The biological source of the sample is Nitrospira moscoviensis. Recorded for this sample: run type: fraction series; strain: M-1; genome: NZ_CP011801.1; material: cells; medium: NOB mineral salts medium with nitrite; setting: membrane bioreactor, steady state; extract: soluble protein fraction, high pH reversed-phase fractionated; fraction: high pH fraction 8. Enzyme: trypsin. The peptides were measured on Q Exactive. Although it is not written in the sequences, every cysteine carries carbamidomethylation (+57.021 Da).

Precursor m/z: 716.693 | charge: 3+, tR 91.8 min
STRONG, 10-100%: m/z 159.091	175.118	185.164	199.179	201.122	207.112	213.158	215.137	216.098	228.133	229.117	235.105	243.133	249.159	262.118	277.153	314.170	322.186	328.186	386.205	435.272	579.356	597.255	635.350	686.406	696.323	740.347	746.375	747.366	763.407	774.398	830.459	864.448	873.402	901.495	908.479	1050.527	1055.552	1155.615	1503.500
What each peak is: 159.091 imm W; 175.118 y1; 201.122 a2; 215.137 int(EL-CO); 216.098 int(TN); 229.117 b2; 243.133 int(EL); 314.170 int(AEL); 322.186 y2; 328.186 b3; 435.272 y3; 597.255 b6-NH3; 635.350 y5; 696.323 b7-NH3; 746.375 y6-NH3; 763.407 y6; 864.448 y7; 1050.527 y8
Possible sequences: {"VEVDNGVVTNAWTQAELFR": "high"}
Matched intensity: 53% | Bond coverage: 9 of 18 | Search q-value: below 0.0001 | From protein: Putative NiFe hydrogenase large subunit (NITMOv2_1640, A0A088NAA0) | Neutral mass: 2147.057 Da | Order taken from the database: V1-E2, D4-A11, A15-E16